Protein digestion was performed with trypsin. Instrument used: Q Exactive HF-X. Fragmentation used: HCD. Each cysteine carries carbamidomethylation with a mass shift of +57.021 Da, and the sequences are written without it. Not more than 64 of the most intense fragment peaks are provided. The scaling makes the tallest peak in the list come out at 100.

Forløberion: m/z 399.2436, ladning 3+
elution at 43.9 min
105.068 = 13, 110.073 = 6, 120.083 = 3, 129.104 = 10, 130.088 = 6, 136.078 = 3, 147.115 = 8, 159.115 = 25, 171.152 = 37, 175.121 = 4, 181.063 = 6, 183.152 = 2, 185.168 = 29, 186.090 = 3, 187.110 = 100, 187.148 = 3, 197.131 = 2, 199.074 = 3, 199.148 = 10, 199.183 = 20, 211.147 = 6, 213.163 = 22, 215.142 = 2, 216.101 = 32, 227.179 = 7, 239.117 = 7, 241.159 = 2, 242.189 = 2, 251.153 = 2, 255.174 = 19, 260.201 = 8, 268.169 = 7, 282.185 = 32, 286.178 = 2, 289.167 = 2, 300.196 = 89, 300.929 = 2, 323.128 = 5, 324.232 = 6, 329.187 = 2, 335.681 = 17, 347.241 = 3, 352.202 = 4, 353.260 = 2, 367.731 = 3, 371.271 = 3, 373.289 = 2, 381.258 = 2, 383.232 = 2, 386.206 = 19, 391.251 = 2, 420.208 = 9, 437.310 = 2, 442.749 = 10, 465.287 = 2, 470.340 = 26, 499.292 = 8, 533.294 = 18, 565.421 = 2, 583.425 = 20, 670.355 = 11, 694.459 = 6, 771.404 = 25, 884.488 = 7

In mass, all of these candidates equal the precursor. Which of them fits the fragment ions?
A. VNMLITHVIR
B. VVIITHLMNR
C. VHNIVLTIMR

(B)
Compare the matched b and y ions: 1 for A, 12 for B and 1 for C.

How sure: very strong
Explained peaks:
a2 171.152
y6 771.404
y6^2+ 386.206
y4 533.294
y5^2+ 335.681
y5 670.355
y7^2+ 442.749
b2 199.148
y3 420.208
y8^2+ 499.292
y7 884.488
H immonium 110.073
y1 175.121
int. ITH 352.202
y2 289.167
int. IITH 465.287